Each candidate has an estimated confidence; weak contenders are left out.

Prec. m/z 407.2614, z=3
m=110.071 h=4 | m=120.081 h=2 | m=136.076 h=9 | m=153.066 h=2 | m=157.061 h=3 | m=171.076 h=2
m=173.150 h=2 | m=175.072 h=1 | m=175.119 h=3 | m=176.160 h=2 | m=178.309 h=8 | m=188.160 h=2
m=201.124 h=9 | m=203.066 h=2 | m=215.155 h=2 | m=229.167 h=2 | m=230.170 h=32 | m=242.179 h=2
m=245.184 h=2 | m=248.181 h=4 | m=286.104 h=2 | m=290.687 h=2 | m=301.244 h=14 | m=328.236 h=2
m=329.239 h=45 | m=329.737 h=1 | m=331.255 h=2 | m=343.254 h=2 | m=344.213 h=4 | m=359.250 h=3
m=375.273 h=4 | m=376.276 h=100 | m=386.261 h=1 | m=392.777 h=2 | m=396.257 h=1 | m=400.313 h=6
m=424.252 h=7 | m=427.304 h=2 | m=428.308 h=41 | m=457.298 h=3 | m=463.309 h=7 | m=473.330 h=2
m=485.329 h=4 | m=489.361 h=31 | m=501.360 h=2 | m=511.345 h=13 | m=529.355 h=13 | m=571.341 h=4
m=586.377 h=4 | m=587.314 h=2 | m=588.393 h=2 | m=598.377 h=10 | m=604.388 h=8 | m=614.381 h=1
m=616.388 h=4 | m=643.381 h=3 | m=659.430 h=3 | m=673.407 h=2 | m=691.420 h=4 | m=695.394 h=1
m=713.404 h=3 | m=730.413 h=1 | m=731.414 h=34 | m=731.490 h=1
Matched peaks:
mz,ion
376.276,y1 +K(+229.16)
489.361,y2 +L
245.184,y2(2+)
604.388,y3 +D
691.420,y4 +S
329.239,b1 +(+229.16)-V
428.308,b2 +V
529.355,b3 +T
616.388,b4 +S
731.414,b5 +D
359.250,y1-NH3
586.377,y3-H2O
673.407,y4-H2O
511.345,b3-H2O
598.377,b4-H2O
713.404,b5-H2O
301.244,a1
400.313,a2
501.360,a3
588.393,a4
175.072,internal SD-CO
201.124,internal VT
203.066,internal SD
230.170,intact tag
Call: (+229.16)-VVTSDLK(+229.16), probability 98%
Elemental formula: C49[13C]8H100N10[15N]2O16
Calculated monoisotopic mass: 1218.7589 Da
Precursor mass error: +2.8 ppm
Explained intensity: 77%
Bond coverage: 6 of 6
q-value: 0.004
Neutral mass: 1218.762 Da

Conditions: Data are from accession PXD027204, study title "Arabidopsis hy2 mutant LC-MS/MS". Origin (species): Arabidopsis thaliana. Sample details: strain: Col-4; material: seedlings; genotype: wild type; medium: half-strength Murashige and Skoog, 1% sucrose, agar; fraction: 5. Cleavage enzyme: trypsin. Mass spectrometer Orbitrap Fusion Lumos, fragmentation HCD.